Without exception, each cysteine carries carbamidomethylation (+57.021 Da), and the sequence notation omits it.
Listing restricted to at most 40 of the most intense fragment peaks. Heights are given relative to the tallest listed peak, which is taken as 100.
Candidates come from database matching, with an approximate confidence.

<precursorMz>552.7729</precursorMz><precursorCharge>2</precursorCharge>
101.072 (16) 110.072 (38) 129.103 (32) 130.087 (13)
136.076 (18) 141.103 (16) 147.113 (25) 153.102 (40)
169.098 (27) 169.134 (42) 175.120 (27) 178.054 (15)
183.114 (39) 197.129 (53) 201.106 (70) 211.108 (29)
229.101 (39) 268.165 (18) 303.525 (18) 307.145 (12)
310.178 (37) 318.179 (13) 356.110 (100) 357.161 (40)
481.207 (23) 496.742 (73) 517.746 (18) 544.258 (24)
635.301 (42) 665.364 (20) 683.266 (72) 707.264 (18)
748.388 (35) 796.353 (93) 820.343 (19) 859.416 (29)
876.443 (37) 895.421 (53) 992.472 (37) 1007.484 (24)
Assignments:
y1	147.113
y3	318.179
y6	635.301
y7	748.388
y8	876.443
y9	1007.484
b2	229.101
b3	357.161
y1-H2O	129.103
y1-NH3	130.087
y8-NH3	859.416
a2	201.106
parent-NH3^2	544.258
immonium Q	101.072
Potential peptides:
- PMQLSTENGK	very strong
Formula: C45H77N13O17S | Intensity explained: 32% | Cleavages seen: 6 of 9 | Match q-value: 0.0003 | Source protein: Asp23/Gls24 family envelope stress response protein (KB449_15605, A0ABT6TJD5) | Position in protein: 2-11

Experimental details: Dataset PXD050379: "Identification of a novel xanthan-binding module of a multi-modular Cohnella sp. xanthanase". Taxonomy: Cohnella sp. A xanthan-degrading Cohnella sp. isolate from spoiled food thickener was grown on LB, glucose mineral medium or xanthan mineral medium. Culture supernatant secretomes (three biological replicates per medium) were compared by label-free proteomics to find xanthan-induced enzymes, leading to the xanthanase CspXan9 and its novel CBM66 xanthan-binding module. Experimental condition: strain: 56 VKM B-36720; genome: JAZDQE000000000; material: culture supernatant (secretome); extract: in-gel tryptic digest. enzyme=trypsin. Instrument: Q Exactive HF (fragmentation by HCD).